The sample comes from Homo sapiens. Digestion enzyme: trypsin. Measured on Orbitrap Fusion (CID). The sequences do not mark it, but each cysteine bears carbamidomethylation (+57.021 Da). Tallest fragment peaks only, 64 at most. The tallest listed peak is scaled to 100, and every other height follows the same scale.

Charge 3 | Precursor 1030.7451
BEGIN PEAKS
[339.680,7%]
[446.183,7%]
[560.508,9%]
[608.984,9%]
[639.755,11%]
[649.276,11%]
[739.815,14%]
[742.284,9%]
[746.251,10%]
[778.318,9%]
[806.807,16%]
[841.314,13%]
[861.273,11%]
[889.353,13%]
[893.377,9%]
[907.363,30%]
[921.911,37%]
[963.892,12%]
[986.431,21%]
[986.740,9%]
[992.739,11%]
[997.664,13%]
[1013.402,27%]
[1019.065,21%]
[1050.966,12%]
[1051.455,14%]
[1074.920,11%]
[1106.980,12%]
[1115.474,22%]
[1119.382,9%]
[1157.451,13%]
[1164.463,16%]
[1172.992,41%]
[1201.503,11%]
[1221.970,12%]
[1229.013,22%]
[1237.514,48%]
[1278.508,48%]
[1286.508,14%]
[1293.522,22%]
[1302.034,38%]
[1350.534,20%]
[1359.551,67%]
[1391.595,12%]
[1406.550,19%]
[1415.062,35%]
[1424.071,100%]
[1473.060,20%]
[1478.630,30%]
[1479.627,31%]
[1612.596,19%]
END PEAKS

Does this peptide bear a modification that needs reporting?
None to report.

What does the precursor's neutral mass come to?
M = (m/z − 1.00728) × 3 = 3089.213 Da.

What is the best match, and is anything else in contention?
DQEDEEDEEEGHGLSLNQEEEEEEDK [99%]

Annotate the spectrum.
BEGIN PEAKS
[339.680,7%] n/a
[446.183,7%] n/a
[560.508,9%] n/a
[608.984,9%] n/a
[639.755,11%] y10²⁺
[649.276,11%] y5
[739.815,14%] y12²⁺
[742.284,9%] n/a
[746.251,10%] b6
[778.318,9%] y6
[806.807,16%] b14²⁺
[841.314,13%] b15-H2O²⁺
[861.273,11%] b7
[889.353,13%] y7-H2O
[893.377,9%] n/a
[907.363,30%] y7
[921.911,37%] y16²⁺
[963.892,12%] b17²⁺
[986.431,21%] y17²⁺
[986.740,9%] n/a
[992.739,11%] n/a
[997.664,13%] n/a
[1013.402,27%] n/a
[1019.065,21%] n/a
[1050.966,12%] y18²⁺
[1051.455,14%] n/a
[1074.920,11%] n/a
[1106.980,12%] y19-NH3²⁺
[1115.474,22%] y19²⁺
[1119.382,9%] b9
[1157.451,13%] n/a
[1164.463,16%] y9
[1172.992,41%] y20²⁺
[1201.503,11%] n/a
[1221.970,12%] n/a
[1229.013,22%] y21-NH3²⁺
[1237.514,48%] y21²⁺
[1278.508,48%] y10
[1286.508,14%] n/a
[1293.522,22%] y22-NH3²⁺
[1302.034,38%] y22²⁺
[1350.534,20%] b23²⁺
[1359.551,67%] y23²⁺
[1391.595,12%] y11
[1406.550,19%] b24-NH3²⁺
[1415.062,35%] b24²⁺
[1424.071,100%] y24²⁺
[1473.060,20%] n/a
[1478.630,30%] y12
[1479.627,31%] y12 M+1
[1612.596,19%] b14
END PEAKS

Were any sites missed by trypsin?
The peptide contains none.

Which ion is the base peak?
At m/z 1424.071 the ion is y24²⁺, which denotes the last 24 residues (EDEEDEEEGHGLSLNQEEEEEEDK), charge 2+.